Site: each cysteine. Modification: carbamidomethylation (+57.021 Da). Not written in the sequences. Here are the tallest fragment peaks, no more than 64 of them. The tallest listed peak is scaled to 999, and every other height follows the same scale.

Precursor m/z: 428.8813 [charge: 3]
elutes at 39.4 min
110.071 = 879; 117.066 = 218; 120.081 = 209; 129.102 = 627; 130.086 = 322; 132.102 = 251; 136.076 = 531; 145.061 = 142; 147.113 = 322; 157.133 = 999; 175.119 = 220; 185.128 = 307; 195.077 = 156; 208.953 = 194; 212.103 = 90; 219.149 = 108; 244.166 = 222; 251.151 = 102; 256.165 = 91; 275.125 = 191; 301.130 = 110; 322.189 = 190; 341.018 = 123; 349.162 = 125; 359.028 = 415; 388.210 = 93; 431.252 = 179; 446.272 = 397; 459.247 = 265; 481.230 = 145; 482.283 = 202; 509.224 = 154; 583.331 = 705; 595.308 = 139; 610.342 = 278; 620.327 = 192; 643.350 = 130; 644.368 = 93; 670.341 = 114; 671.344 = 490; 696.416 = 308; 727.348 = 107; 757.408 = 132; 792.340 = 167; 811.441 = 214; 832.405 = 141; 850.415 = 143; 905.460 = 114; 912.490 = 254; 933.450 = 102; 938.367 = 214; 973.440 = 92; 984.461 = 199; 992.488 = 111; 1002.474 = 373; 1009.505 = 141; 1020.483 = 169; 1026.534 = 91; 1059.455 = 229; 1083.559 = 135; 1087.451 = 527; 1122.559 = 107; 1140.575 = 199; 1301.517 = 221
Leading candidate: GSGGNTDIHSLAR
Reliability: 99%
Modified residues: none; Chemical formula: C51H85N19O20; Share of listed intensity explained: 26%; Bond coverage: 9 of 12; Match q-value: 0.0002; Peptide ends: one end was not made by the enzyme; Order taken from the database: G1-S2, S10-A12
Matched peaks: {"110.071": "immonium H", "583.331": "y5", "446.272": "y4", "696.416": "y6", "912.490": "y8", "175.119": "y1", "117.066": "a2", "811.441": "y7", "1140.575": "y11", "145.061": "b2", "1009.505": "y9-NH3", "1083.559": "y10", "1122.559": "y11-H2O", "1026.534": "y9"}

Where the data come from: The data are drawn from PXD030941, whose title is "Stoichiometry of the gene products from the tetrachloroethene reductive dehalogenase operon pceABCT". Peptides were generated by digestion with trypsin. The peptides were measured on Orbitrap Exploris 480.